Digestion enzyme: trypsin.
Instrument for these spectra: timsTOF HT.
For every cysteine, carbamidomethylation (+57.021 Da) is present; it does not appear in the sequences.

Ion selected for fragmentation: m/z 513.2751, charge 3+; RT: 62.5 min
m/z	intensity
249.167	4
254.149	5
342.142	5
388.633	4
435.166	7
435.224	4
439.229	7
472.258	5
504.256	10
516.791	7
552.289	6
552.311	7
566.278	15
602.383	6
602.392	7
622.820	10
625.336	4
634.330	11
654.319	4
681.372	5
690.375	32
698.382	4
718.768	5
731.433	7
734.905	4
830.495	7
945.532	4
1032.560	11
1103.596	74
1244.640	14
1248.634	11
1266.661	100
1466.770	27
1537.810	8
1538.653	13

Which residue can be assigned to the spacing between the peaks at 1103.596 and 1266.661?
The residue matching the gap of 163.065 is tyrosine (Y), residue mass 163.063.

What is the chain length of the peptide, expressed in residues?
14 residues long.

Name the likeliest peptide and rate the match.
ASLYASDVEDVLKK (99%)

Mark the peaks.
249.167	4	?
254.149	5	b3-H2O
342.142	5	?
388.633	4	?
435.166	7	?
435.224	4	b4
439.229	7	?
472.258	5	?
504.256	10	?
516.791	7	y9 2+
552.289	6	?
552.311	7	y10 2+
566.278	15	?
602.383	6	y5
602.392	7	?
622.820	10	?
625.336	4	?
634.330	11	?
654.319	4	?
681.372	5	y12-H2O 2+
690.375	32	y12 2+
698.382	4	?
718.768	5	?
731.433	7	y6
734.905	4	?
830.495	7	y7
945.532	4	y8
1032.560	11	y9
1103.596	74	y10
1244.640	14	?
1248.634	11	y11-H2O
1266.661	100	y11
1466.770	27	y13
1537.810	8	parent
1538.653	13	?

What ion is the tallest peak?
Ion: y11. m/z: 1266.661. Corresponds to the last 11 residues (YASDVEDVLKK), charge 1+.

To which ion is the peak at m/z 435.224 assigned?
m/z 435.224 is identified as b4, representing the first 4 residues (ASLY), charge 1+.